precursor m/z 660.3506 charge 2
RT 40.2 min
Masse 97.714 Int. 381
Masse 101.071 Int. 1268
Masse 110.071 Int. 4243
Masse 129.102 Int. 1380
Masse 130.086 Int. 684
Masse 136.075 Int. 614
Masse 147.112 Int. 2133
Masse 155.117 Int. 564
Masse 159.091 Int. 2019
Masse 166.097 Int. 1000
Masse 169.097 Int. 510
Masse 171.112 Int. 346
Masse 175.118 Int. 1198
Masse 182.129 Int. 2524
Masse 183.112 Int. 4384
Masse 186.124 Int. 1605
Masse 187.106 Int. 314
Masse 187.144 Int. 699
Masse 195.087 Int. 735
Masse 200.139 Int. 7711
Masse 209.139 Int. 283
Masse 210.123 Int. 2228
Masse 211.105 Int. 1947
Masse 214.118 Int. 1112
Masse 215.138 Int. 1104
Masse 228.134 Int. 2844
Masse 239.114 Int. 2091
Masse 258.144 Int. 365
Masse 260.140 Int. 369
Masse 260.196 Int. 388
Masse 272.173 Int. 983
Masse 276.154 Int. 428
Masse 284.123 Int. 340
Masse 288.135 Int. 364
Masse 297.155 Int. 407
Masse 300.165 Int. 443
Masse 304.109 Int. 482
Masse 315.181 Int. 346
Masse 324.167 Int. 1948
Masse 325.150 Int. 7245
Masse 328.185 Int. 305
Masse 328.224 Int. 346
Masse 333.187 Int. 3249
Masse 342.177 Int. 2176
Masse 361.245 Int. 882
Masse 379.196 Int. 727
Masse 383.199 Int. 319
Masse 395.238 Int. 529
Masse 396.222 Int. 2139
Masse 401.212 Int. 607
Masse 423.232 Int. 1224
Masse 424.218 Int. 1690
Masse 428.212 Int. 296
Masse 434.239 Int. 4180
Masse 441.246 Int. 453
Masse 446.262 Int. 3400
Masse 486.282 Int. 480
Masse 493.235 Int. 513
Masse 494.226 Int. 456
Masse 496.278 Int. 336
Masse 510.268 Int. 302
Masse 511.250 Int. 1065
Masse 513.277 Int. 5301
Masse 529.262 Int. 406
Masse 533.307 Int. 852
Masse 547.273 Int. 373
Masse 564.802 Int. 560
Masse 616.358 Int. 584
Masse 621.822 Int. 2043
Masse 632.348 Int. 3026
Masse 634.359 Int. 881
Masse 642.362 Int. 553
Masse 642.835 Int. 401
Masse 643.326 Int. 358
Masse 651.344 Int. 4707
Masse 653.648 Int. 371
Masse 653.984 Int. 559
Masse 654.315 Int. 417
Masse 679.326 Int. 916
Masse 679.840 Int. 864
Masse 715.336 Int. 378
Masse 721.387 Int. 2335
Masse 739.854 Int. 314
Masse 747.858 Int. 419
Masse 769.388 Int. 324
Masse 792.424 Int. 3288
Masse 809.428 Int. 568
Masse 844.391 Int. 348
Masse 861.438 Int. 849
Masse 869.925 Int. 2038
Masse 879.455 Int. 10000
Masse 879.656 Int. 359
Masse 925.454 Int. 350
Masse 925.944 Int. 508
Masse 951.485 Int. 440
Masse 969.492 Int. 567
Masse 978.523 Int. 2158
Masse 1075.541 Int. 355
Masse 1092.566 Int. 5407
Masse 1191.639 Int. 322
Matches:
* QVNVSASTVTWK (prob. 99%)
Molecular formula: C58H94N16O19; Error: -1.1 ppm; Matched intensity: 57%; Cleavages seen: 10 of 11; Observed mass: 1318.687 Da; Stretches of unproven order: T10-W11
Peak assignments:
101.071  a1
129.102  y1-H2O
130.086  y1-NH3
147.112  y1
159.091  imm(W)
169.097  internal VS-H2O
186.124  internal VN-CO
187.106  internal VS
200.139  a2
210.123  b2-H2O
211.105  b2-NH3
214.118  internal VN
228.134  b2
258.144  internal VSA
260.140  internal TW-CO
288.135  internal TW
315.181  y2-H2O
324.167  b3-H2O
325.150  b3-NH3
342.177  b3
423.232  b4-H2O
424.218  b4-NH3
434.239  y3
441.246  b4
510.268  b5-H2O
511.250  b5-NH3
533.307  y4
634.359  y5
651.344  p-H2O^2
721.387  y6
769.388  b8-H2O
792.424  y7
861.438  y8-H2O
879.455  y8
969.492  b10-H2O
978.523  y9
1075.541  y10-NH3
1092.566  y10
1191.639  y11

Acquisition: In terms of species, the sample is from Maribacter sp. MAR_2009_72. Recorded for this sample: strain: MAR_2009_72 (DSM 29384); material: cells; medium: HaHa_100V with 0.3 g/L casamino acids; treatment: galactose; dose: 2 g/L; time: harvest at OD600 0.25. Digestion was done with trypsin. The measurements used Q Exactive HF as the mass spectrometer and HCD for fragmentation.